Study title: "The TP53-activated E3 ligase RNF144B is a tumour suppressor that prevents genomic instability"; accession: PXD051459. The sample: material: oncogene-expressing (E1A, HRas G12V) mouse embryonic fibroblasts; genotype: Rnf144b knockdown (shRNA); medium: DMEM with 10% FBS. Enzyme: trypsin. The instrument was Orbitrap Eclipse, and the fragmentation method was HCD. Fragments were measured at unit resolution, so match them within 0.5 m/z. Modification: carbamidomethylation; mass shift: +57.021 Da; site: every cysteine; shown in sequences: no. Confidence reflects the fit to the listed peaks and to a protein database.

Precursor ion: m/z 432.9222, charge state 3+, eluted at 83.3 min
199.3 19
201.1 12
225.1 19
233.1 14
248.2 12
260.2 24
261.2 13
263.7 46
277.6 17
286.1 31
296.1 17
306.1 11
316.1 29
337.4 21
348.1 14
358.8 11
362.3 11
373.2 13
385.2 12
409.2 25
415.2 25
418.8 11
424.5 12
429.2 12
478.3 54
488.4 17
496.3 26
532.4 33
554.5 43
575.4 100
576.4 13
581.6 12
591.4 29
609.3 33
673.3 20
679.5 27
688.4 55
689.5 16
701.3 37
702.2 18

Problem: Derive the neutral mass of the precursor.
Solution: 1295.745 Da, obtained as 3 × (m/z − 1.00728).

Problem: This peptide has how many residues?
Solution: Length: 12 residues.

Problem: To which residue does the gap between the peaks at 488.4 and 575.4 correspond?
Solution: The two peaks differ by 87.0; this matches serine (S), residue mass 87.0.

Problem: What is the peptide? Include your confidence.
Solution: HSALSLISDILK
Est. probability: 99%

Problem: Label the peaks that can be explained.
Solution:
260.2 → y2
373.2 → y3
488.4 → y4
575.4 → y5
688.4 → y6
225.1 → b2
296.1 → b3
409.2 → b4
496.3 → b5
609.3 → b6
478.3 → b5-H2O
591.4 → b6-H2O
576.4 → y5 isotope
689.5 → y6 isotope

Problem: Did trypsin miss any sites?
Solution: It has none.

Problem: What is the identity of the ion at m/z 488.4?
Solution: The peak at m/z 488.4 is y4: the last 4 residues (DILK), charge 1+.

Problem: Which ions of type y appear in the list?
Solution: y2, y3, y4, y5 and y6.

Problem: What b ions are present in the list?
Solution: b2, b3, b4, b5 and b6.